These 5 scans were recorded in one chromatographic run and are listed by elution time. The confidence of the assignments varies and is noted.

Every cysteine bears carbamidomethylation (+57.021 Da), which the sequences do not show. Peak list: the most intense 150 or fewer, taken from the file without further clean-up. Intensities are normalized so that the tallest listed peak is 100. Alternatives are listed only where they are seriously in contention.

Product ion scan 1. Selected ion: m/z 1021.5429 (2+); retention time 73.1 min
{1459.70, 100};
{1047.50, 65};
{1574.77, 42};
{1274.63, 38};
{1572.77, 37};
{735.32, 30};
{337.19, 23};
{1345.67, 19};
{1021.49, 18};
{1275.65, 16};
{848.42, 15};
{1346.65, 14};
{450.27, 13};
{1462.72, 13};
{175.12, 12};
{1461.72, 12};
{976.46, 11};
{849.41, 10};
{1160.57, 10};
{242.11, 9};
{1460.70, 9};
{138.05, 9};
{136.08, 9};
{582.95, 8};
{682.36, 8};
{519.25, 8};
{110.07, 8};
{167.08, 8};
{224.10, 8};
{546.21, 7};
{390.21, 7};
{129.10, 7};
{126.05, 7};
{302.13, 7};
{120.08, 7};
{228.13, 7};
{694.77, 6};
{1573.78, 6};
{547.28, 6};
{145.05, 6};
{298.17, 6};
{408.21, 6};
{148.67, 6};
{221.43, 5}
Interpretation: IGPSILNANLAQLSEESQR isolated at M+2 (confident)
Formula: C86H146N26O31
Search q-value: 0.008
Observed mass: 2041.071 Da (M+2 peak)
Annotated peaks: y1 at 175.12 | internal GPS-H2O at 224.10 | internal LN at 228.13 | internal GPS at 242.11 | internal PSI at 298.17 | b4-H2O at 337.19 | y3 at 390.21 | b5-H2O at 450.27 | y4 at 519.25 | y6 at 735.32 | y7 at 848.42 | y8 at 976.46 | y9 at 1047.50 | y10 at 1160.57 | y11 at 1274.63 | y12 at 1345.67 | y13 at 1459.70 | y13+i at 1460.70 | y14 at 1572.77 | y14+i at 1573.78 | y14+2i at 1574.77

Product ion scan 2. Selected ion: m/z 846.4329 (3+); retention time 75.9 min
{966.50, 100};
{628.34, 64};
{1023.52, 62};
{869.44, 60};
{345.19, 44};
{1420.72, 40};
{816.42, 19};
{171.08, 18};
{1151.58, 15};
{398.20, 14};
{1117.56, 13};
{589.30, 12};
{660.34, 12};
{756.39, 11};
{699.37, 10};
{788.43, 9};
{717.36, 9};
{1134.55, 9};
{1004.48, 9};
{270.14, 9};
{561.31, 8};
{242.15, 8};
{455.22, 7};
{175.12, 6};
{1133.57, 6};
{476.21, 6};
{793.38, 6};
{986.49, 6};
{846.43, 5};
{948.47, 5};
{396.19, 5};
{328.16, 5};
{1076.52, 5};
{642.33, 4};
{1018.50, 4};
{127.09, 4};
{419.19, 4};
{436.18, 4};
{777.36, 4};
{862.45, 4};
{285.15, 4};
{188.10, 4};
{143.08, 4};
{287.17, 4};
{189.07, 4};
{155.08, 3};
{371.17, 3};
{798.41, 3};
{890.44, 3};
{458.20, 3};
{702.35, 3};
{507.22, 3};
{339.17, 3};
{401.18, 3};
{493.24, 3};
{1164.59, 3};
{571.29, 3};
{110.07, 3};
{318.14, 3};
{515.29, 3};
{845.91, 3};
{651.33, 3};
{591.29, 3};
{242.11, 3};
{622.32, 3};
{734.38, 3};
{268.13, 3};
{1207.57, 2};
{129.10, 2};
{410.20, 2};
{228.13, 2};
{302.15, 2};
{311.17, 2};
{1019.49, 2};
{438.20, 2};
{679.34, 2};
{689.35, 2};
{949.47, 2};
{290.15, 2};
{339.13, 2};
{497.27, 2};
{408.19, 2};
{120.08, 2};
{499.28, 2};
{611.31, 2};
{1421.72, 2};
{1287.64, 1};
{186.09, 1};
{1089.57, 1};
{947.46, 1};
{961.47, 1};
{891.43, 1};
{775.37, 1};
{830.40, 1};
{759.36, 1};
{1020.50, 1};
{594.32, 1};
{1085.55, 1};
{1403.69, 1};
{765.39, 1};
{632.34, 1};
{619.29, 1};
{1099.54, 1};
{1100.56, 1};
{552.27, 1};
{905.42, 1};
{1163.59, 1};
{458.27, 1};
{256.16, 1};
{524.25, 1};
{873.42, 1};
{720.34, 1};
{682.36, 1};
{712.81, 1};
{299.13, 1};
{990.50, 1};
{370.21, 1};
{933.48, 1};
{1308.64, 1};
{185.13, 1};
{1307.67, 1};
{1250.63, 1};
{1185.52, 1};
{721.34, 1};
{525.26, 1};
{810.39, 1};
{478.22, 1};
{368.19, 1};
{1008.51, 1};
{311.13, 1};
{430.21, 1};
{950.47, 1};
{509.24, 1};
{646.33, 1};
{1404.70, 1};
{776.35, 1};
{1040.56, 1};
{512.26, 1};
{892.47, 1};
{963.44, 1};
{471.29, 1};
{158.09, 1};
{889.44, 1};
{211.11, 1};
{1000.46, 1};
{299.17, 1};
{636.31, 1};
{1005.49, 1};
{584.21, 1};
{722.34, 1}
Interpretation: MGIP[Oxidation]GFTGIAGVP[Oxidation]GVQGPP[Oxidation]GAP[Oxidation]GIP[Oxidation]GR (likely)
Observed mass: 2536.277 Da
Annotated peaks: imm(F) at 120.08 | internal GP-CO at 127.09 | internal P[Oxidation]G-CO at 143.08 | internal GP at 155.08 | y1-NH3 at 158.09 | internal P[Oxidation]G at 171.08 | y1 at 175.12 | internal IA at 185.13 | internal QG at 186.09 | b2 at 189.07 | internal PP[Oxidation] at 211.11 | internal VQ at 228.13 | internal P[Oxidation]GA at 242.11 | internal GIA at 242.15 | internal GPP[Oxidation] at 268.13 | internal GVP[Oxidation] at 270.14 | internal GVQ at 285.15 | internal GAP[Oxidation]G at 299.13 | internal GIAG at 299.17 | b3 at 302.15 | internal P[Oxidation]GF at 318.14 | y3-NH3 at 328.16 | internal PP[Oxidation]GA at 339.17 | y3 at 345.19 | internal QGPP[Oxidation] at 396.19 | internal P[Oxidation]GVQ at 398.20 | internal P[Oxidation]GFT at 419.19 | internal P[Oxidation]GVQG at 455.22 | y4 at 458.27 | internal P[Oxidation]GFTG at 476.21 | y11²⁺ at 512.26 | y5 at 515.29 | internal P[Oxidation]GAP[Oxidation]GI at 525.26 | internal P[Oxidation]GVQGP at 552.27 | internal P[Oxidation]GFTGI at 589.30 | a6 at 591.29 | y6-NH3 at 611.31 | b6 at 619.29 | y6 at 628.34 | y7-NH3 at 682.36 | y7 at 699.37 | y15-NH3²⁺ at 702.35 | b7 at 720.34 | b7+i at 721.34 | b7+2i at 722.34 | y8 at 756.39 | b8-H2O at 759.36 | b8 at 777.36 | prec³⁺ at 846.43 | a9 at 862.45 | y9 at 869.44 | b9 at 890.44 | b10 at 961.47 | y10 at 966.50 | b11 at 1018.50 | y11 at 1023.52 | a12 at 1089.57 | b12-H2O at 1099.54 | b12 at 1117.56 | y12-NH3 at 1134.55 | y12 at 1151.58 | y13 at 1250.63 | b14 at 1287.64 | y14 at 1307.67 | y15-NH3 at 1403.69 | y15-NH3+i at 1404.70 | y15 at 1420.72 | y15+i at 1421.72

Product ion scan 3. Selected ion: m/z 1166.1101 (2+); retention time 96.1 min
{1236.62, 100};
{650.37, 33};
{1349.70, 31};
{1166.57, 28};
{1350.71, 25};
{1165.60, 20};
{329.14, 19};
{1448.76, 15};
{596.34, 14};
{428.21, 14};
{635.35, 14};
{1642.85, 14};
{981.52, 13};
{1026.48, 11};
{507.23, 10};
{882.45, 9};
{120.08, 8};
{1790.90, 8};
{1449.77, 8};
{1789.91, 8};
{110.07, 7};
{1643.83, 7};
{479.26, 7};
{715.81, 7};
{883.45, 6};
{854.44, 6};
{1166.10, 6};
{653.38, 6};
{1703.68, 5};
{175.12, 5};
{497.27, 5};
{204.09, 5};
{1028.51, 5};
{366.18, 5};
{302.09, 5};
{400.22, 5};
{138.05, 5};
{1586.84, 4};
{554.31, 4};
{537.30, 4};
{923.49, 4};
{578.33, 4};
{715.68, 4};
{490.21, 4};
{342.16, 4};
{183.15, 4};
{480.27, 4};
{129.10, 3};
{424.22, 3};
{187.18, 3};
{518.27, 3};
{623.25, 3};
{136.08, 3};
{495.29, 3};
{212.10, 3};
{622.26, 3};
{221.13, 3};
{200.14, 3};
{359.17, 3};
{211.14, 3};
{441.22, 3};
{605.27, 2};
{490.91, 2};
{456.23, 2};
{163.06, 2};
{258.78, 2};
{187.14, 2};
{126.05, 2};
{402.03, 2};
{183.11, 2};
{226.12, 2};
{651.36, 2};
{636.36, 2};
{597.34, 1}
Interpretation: VDNVIFGHVLPISSSDGGFLTR isolated at M+1 (confident)
Formula: C105H164N28O32
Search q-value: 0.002
Observed mass: 2330.206 Da (M+1 peak)
Annotated peaks: imm(H) at 110.07 | imm(F) at 120.08 | y1 at 175.12 | internal LP-CO at 183.15 | internal LP at 211.14 | b3 at 329.14 | internal FGH at 342.16 | a4 at 400.22 | b4 at 428.21 | internal FGHV at 441.22 | b11²⁺ at 596.34 | y6 at 650.37 | a8 at 854.44 | b8 at 882.45 | b8+i at 883.45 | b9 at 981.52 | y10 at 1026.48 | prec²⁺ at 1165.60 | prec²⁺+i at 1166.10 | y12 at 1236.62 | y13 at 1349.70 | y13+i at 1350.71 | y14 at 1448.76 | y14+i at 1449.77 | y16 at 1642.85 | y17 at 1789.91

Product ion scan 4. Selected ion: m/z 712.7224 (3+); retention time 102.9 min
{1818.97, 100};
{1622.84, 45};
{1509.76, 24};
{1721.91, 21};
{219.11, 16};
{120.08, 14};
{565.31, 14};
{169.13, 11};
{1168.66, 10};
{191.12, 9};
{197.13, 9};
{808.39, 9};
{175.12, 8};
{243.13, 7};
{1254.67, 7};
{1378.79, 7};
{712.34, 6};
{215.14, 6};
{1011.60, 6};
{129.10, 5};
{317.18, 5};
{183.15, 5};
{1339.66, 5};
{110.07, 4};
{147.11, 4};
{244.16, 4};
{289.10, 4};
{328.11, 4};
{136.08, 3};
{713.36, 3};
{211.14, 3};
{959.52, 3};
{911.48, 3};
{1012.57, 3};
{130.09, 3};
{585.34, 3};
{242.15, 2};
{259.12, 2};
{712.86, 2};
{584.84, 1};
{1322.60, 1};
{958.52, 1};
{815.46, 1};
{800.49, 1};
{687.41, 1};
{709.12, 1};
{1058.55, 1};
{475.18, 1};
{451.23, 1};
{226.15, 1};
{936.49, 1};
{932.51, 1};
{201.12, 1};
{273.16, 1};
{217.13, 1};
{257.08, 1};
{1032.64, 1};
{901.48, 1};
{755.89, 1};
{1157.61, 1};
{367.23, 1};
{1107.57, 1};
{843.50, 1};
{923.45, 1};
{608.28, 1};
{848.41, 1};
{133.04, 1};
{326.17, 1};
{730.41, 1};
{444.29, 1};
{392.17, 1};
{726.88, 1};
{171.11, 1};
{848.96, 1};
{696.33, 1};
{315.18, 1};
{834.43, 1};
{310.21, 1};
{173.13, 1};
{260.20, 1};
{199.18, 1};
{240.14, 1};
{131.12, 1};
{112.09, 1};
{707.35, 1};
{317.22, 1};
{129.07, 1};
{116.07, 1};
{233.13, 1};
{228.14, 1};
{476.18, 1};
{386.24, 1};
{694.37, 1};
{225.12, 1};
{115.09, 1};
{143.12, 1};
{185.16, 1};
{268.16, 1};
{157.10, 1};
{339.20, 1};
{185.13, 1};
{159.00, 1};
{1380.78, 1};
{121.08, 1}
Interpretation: FAVPVIGLPILADQDYQVR and a sodium ion in place of a proton (+21.982 Da), position not fixed by the fragments (probable)
Observed mass: 2135.145 Da
Annotated peaks: imm(R-NH3) at 112.09 | imm(F) at 120.08 | imm(F)+i at 121.08 | imm(Y) at 136.08 | internal AV-CO at 143.12 | internal VP-CO at 169.13 | internal AV at 171.11 | y1 at 175.12 | internal LP-CO at 183.15 | internal LA at 185.13 | a2 at 191.12 | internal VP at 197.13 | internal LP at 211.14 | b2 at 219.11 | internal QV at 228.14 | internal AVP at 268.16 | internal PVI at 310.21 | internal AVPV at 367.23 | y4 at 565.31 | y12²⁺ at 726.88 | y6 at 808.39 | y16-NH3²⁺ at 901.48 | y17²⁺ at 959.52 | y11 at 1339.66 | y13 at 1509.76 | y14 at 1622.84 | y15 at 1721.91 | y16 at 1818.97

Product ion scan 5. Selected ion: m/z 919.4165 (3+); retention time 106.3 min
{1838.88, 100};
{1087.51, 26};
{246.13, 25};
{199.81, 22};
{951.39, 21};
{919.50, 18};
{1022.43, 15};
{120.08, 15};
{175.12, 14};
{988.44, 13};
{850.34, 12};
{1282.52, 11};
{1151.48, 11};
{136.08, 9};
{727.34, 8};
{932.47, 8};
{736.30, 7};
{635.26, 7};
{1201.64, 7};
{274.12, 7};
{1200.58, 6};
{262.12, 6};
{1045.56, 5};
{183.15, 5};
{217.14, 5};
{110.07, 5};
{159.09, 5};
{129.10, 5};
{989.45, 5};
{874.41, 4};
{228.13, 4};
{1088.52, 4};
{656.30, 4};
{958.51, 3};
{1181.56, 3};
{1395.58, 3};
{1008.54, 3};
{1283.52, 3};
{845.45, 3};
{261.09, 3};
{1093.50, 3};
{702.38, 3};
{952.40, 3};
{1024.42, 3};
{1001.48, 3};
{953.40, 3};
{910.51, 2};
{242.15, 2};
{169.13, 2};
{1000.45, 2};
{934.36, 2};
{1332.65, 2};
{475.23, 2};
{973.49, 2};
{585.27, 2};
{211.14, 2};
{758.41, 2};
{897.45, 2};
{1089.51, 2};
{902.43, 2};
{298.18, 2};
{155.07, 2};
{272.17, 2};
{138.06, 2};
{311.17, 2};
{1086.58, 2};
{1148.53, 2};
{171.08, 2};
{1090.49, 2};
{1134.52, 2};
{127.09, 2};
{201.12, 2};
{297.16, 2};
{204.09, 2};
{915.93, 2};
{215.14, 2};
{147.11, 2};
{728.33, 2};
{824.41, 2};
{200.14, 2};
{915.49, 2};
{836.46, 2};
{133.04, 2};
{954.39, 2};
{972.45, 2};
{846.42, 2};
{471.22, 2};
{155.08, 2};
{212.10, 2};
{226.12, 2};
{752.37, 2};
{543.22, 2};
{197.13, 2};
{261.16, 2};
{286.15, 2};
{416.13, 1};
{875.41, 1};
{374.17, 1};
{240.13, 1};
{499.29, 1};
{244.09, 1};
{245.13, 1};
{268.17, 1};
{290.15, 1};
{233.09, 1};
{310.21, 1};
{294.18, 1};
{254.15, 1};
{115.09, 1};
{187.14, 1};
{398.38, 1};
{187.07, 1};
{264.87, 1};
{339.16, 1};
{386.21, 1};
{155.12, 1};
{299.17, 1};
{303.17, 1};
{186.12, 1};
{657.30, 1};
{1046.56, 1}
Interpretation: CIPPFENAAFNVLMEATNTCGQDR isolated at M+1 (confident)
Formula: C116H179N33O39S3
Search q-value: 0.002
Observed mass: 2755.228 Da (M+1 peak)
Annotated peaks: imm(F) at 120.08 | a1 at 133.04 | y1 at 175.12 | a2 at 246.13 | b2 at 274.12 | y2 at 290.15 | internal PFE at 374.17 | internal PPFE at 471.22 | y4 at 475.23 | y5 at 635.26 | internal PPFENA at 656.30 | internal PPFENA+i at 657.30 | y6 at 736.30 | y7 at 850.34 | y8-NH3 at 934.36 | y8 at 951.39 | y8+i at 952.40 | y8+2i at 953.40 | a9 at 972.45 | b9 at 1000.45 | y9 at 1022.43 | y10 at 1151.48 | y11 at 1282.52 | y11+i at 1283.52 | y12 at 1395.58

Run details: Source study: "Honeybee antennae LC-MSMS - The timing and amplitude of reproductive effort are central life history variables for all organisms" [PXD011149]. The biological source of the sample is Apis mellifera. The study asks why honey bees selected for royal jelly production raise far more queens, focusing on sensory differences in nurse bees. Antennal proteomes of nurse bees from unselected Italian bees and royal jelly bees (3 colonies each) were compared by label-free quantification. The protein sample was treated with trypsin for digestion. Spectra were acquired on Q Exactive.